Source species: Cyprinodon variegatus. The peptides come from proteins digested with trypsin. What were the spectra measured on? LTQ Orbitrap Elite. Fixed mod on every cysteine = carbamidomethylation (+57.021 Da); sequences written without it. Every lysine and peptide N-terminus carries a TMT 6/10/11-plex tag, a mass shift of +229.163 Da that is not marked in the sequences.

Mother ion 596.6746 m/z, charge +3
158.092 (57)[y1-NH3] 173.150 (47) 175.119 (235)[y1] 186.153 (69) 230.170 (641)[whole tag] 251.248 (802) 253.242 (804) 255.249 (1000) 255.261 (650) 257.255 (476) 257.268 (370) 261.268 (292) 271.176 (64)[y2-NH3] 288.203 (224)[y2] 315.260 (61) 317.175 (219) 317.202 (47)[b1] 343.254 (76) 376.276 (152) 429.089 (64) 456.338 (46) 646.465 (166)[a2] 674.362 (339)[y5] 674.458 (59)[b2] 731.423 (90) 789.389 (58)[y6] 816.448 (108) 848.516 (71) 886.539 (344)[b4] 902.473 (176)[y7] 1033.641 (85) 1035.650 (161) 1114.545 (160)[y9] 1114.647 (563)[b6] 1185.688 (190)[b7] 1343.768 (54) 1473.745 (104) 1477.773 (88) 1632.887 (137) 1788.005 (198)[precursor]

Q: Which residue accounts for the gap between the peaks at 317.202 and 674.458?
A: The gap is 357.256, which matches lysine (K) with a TMT 6/10/11-plex tag, residue mass 357.258.

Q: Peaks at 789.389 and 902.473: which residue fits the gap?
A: The separation is 113.084, consistent with leucine or isoleucine (L/I) at residue mass 113.084.

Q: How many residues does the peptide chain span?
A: Residues: 11.

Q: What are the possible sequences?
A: SKPDIDAWELR [firm, 99%]

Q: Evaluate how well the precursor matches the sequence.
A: Calculated m/z 596.6734 implies an error of +2.0 ppm.